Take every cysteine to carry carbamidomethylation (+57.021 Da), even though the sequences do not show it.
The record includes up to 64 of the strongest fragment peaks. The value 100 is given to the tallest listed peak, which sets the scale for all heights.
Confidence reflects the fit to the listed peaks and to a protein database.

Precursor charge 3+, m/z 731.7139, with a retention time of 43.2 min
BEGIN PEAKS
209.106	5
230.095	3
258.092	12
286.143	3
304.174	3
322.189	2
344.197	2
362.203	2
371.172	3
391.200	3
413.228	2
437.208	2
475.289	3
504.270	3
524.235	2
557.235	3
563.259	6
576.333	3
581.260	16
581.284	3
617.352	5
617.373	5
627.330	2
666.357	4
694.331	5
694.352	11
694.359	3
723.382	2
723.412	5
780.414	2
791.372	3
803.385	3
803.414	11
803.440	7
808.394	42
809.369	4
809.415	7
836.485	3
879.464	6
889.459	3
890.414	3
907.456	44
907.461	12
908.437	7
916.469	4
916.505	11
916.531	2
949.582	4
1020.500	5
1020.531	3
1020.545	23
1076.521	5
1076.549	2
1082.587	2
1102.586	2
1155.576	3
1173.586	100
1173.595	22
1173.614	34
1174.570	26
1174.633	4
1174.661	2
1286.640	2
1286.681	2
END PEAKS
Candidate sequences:
1) HALDSGLNVIPCIGELLSER (firm)
PTMs: only the fixed ones | Chemical formula: C94H157N27O31S | Calculated mass: 2192.1260 Da | Matched intensity: 38% | Precursor neutral mass: 2192.120 Da
Labelled peaks: 808.394 b8; 1020.545 b10; 1173.595 y10; 581.260 b6; 907.461 b9; 803.414 y7; 694.352 b7; 916.505 y8; 563.259 b6-18; 879.464 a9; 209.106 b2; 617.352 y5; 666.357 a7; 371.172 internal-IPC; 557.235 internal-PCIGE; 1155.576 y10-18; 504.270 y4; 391.200 y3; 304.174 b3-18; 791.372 b8-17; 889.459 b9-18; 1286.681 y11; 437.208 b4; 1076.549 y9; 322.189 b3

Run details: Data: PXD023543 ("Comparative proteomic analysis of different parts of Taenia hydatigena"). Source organism: Taenia hydatigena. The sample was digested using trypsin. Analysis was carried out on TripleTOF 5600.